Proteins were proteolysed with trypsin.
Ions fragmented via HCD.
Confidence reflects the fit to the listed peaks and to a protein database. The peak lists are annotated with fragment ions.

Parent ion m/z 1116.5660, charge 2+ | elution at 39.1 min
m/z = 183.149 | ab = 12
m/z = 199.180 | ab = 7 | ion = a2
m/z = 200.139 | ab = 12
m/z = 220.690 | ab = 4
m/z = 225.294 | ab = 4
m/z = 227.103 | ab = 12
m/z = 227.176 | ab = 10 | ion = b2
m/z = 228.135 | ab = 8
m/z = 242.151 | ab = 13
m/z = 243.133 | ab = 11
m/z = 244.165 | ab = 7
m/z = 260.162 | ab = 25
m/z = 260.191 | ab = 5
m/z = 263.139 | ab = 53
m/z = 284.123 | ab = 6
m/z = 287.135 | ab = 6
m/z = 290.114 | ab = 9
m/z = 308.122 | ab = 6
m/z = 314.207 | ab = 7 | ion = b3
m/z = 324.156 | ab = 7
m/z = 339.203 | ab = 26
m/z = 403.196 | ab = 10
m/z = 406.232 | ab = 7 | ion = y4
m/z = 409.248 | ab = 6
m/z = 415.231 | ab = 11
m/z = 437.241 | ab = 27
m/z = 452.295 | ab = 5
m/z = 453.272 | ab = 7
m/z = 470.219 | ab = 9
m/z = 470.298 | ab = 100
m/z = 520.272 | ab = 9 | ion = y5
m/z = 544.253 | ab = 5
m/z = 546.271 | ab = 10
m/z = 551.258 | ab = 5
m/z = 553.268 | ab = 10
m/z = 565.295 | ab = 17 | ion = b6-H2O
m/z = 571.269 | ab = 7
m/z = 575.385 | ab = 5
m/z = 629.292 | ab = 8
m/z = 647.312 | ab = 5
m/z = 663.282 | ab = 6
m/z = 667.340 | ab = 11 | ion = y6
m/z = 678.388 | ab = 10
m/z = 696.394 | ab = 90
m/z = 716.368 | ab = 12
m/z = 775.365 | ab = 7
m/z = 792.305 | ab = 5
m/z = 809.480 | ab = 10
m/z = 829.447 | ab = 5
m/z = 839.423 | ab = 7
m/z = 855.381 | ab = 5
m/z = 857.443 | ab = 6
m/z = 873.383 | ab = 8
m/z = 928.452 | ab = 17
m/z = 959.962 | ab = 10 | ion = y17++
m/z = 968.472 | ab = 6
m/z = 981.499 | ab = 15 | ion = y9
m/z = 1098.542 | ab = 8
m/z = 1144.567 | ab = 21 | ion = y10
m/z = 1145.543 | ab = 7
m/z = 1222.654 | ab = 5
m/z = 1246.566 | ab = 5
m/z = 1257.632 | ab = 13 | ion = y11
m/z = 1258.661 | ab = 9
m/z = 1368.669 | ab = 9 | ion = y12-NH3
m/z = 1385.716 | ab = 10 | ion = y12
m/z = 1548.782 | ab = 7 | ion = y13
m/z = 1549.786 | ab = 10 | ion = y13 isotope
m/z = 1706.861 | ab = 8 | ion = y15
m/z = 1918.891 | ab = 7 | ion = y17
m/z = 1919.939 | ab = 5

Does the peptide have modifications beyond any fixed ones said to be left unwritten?
No.

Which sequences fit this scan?
ILSPDGTYQLYSNIFNATSK (0.99)

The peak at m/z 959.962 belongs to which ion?
Assignment for m/z 959.962: y17++, i.e. the last 17 residues (PDGTYQLYSNIFNATSK), charge 2+.

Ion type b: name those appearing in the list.
b2 and b3.

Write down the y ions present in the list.
y4, y5, y6, y9, y10, y11, y12, y13, y15 and y17.